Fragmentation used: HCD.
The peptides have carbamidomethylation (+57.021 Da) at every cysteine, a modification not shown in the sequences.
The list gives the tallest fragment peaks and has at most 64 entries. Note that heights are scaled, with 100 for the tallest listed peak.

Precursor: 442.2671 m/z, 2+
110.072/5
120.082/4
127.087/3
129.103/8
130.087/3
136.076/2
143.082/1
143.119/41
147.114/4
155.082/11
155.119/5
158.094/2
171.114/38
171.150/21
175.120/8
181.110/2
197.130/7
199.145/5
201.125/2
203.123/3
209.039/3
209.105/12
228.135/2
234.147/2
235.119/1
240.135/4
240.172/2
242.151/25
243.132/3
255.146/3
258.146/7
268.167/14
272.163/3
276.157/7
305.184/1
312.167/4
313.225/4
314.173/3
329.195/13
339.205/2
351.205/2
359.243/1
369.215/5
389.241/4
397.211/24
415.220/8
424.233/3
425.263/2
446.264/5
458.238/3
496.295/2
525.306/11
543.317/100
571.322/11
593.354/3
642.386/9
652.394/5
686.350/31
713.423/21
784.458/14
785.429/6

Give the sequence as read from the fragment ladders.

Precursor m/z = 442.2671, charge = 2+, neutral mass = 882.520 Da.

y ions in order from the C-terminus, measured from water plus a proton (19.018):
y1 147.114: +128.096 = K
y2 276.157: +129.043 = E
y3 389.241: +113.084 = L/I
y4 446.264: +57.023 = G
y5 543.317: +97.053 = P
y6 642.386: +99.069 = V
y7 713.423: +71.037 = A
y8 784.458: +71.035 = A
What remains between the final y ion and the whole peptide (MH+)? 99.07 = V

The b-ion series, read from the N-terminus, with a start of 1.007 (one proton):
b2 171.114: +170.107 = possibly A + V, or G + L/I
b3 242.151: +71.037 = A

Match = VAAVPGLEK, mass (calc.) = 882.517 Da. The mass differences alone cannot distinguish L from I.

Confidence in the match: 99%
What each peak is: 127.087 (internal PG-CO), 129.103 (y1-H2O), 130.087 (y1-NH3), 143.082 (internal AA), 143.119 (a2), 147.114 (y1), 155.082 (internal PG), 171.114 (b2), 197.130 (internal VP), 242.151 (b3), 258.146 (y2-H2O), 268.167 (internal AVP), 272.163 (y5 2+), 276.157 (y2), 339.205 (internal AAVP), 389.241 (y3), 397.211 (internal PGLE), 446.264 (y4), 525.306 (y5-H2O), 543.317 (y5), 642.386 (y6), 713.423 (y7), 784.458 (y8)